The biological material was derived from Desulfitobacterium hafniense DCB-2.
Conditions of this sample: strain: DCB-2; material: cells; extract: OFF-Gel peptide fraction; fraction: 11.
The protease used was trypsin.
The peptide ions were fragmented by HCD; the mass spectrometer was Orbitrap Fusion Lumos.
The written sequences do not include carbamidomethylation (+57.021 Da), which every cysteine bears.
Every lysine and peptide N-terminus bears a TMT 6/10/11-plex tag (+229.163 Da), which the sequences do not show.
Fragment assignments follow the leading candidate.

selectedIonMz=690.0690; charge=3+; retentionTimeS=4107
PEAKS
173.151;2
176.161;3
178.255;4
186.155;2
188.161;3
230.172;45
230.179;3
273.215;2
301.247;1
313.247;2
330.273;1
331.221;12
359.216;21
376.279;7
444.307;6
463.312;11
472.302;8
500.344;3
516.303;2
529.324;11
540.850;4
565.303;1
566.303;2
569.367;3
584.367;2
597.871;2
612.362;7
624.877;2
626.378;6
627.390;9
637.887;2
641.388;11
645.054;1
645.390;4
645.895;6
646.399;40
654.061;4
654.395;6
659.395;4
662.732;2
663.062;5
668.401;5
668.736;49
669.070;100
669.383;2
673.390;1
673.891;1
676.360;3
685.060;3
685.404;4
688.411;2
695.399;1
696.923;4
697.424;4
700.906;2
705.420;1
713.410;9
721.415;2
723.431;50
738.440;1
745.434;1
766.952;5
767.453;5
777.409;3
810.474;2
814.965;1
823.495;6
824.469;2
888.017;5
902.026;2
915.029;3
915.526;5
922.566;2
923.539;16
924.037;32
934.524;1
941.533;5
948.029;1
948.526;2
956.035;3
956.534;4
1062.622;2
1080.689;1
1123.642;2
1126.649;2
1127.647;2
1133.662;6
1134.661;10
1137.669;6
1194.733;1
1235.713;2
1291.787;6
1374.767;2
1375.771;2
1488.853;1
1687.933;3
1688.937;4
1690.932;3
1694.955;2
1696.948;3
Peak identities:
230.17	intact tag
331.22	a1
359.22	b1
376.28	y1
444.31	a2
463.31	y2
472.30	b2
529.32	b3
540.85	y5++
569.37	internal PNK
597.87	y6++
612.36	b4-CH4SO
626.38	y3
637.89	y7-NH3++
646.40	y7++
668.74	prec-CH4SO+++
669.07	prec-CH4SO+++ iso1
673.39	b8++
673.89	b8++ iso1
676.36	b4
688.41	y8-NH3++
696.92	y8++
697.42	y8++ iso1
705.42	y4-H2O
713.41	b5-CH4SO
723.43	y4
777.41	b5
1080.69	y5
1194.73	y6
1291.79	y7
Match: ELGM(ox)TPNKPYSK
Estimated probability: 0.99
Mods: oxidation on M4
Mass error: +10.1 ppm
Matched intensity: 62%
Bond coverage: 11 of 11
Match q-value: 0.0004
Source protein: DNA gyrase subunit A (gyrA, B8FXX1)
Position in protein: 56-67
Protein's organism: Desulfitobacterium hafniense
Neutral mass: 2067.185 Da